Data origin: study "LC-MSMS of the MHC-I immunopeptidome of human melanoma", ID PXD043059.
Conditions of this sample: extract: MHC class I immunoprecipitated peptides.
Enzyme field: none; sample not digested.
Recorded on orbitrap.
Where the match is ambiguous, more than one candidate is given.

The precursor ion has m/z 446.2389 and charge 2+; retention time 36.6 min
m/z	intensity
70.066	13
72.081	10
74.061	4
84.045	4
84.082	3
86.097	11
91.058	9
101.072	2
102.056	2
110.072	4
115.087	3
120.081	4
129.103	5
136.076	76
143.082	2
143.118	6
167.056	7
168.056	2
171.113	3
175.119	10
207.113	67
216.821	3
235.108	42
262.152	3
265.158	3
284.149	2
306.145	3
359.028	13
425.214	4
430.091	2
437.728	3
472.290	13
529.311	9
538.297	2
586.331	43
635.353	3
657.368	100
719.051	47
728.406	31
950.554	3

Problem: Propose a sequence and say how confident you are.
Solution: YAAGGPLSR (confidence 0.99)

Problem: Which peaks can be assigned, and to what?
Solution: 70.066 Imm-P, 86.097 Imm-L/I, 115.087 internal AA-CO, 136.076 Imm-Y, 143.082 internal AA, 175.119 y1, 207.113 a2, 235.108 b2, 262.152 y2, 265.158 y5(2+), 306.145 b3, 437.728 precursor-NH3(2+), 472.290 y4, 529.311 y5, 586.331 y6, 657.368 y7, 728.406 y8

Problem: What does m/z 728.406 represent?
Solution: m/z 728.406 is y8: the last 8 residues (AAGGPLSR), charge 1+.

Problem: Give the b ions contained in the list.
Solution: b2 and b3.